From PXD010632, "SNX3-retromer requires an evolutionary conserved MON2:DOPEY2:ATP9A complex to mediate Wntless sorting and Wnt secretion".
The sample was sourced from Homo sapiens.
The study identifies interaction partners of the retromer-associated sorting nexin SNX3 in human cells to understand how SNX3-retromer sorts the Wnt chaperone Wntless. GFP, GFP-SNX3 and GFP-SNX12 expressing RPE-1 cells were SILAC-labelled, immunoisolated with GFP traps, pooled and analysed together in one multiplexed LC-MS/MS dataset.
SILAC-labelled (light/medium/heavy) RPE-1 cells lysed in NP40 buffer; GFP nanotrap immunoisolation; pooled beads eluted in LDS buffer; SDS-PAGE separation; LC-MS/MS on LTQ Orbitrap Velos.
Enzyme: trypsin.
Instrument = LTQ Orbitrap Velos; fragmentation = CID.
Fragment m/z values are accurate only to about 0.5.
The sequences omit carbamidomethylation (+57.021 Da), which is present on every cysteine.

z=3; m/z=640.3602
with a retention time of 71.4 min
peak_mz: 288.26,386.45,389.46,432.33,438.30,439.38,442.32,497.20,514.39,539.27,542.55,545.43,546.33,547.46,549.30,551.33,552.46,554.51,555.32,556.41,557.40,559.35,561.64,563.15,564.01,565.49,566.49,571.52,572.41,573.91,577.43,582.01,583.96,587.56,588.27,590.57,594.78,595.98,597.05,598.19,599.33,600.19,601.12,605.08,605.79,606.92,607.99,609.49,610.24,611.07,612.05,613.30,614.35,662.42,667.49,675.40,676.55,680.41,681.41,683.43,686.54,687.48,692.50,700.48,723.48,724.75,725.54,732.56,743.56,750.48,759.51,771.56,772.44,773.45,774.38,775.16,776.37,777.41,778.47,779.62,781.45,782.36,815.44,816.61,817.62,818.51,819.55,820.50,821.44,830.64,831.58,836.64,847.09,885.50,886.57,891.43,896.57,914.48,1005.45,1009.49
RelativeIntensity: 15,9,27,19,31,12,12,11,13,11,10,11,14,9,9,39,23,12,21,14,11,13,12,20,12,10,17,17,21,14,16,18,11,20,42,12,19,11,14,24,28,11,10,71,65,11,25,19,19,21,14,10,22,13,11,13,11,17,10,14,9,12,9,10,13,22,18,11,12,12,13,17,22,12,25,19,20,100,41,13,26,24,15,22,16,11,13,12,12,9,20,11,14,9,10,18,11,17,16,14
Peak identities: 438.30 y4; 439.38 y4 isotope; 551.33 y5; 559.35 b5; 680.41 y6; 687.48 b6; 777.41 y7; 778.47 y7 isotope; 815.44 b7; 891.43 y8; 914.48 b8; 1005.45 y9
Potential peptides:
* K(+4)PSEIQQVNNPELGLSR(+6)	very high
Mods: a SILAC label on K1 and a heavy SILAC label on R17 | Error: +3.7 ppm | Matched intensity: 19% | Bonds covered: 9 of 16 | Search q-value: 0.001 | Protein's organism: Homo sapiens | Order taken from the database: K1-I5, G14-R17